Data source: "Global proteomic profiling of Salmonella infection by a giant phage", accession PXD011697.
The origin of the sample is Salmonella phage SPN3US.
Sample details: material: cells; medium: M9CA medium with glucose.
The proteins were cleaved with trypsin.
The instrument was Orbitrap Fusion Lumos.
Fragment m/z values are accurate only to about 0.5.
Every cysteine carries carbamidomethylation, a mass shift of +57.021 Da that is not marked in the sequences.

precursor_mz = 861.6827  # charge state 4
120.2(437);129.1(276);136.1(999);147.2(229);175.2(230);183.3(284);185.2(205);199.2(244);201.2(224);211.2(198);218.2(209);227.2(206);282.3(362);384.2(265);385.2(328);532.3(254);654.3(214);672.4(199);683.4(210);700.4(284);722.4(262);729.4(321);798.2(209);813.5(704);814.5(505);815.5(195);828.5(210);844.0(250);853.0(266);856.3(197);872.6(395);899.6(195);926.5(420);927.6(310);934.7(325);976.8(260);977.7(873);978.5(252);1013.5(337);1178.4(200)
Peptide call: AANKFPAIIYGGSEAPIAIELDHDQVMNMQAK picked at isotope +1, low, 60%; AANKFPAIIYGGSEAPIAIELDHDQ(deam)VMNMQAK, very low, 15%
A deamidated peptide is hard to tell from a heavier isotope of the unmodified one.
Precursor neutral mass: 3442.702 Da (M+1 peak)
Peaks accounted for (top candidate): 120.2 imm. F; 129.1 y(1)-H2O or b(3) 2+; 136.1 imm. Y; 147.2 y(1); 201.2 y(2)-NH3; 218.2 y(2); 385.2 b(4); 532.3 b(5); 683.4 b(7)-NH3; 700.4 b(7); 722.4 y(6); 813.5 b(8); 926.5 b(9); 927.6 b(9) isotope; 976.8 y(17) 2+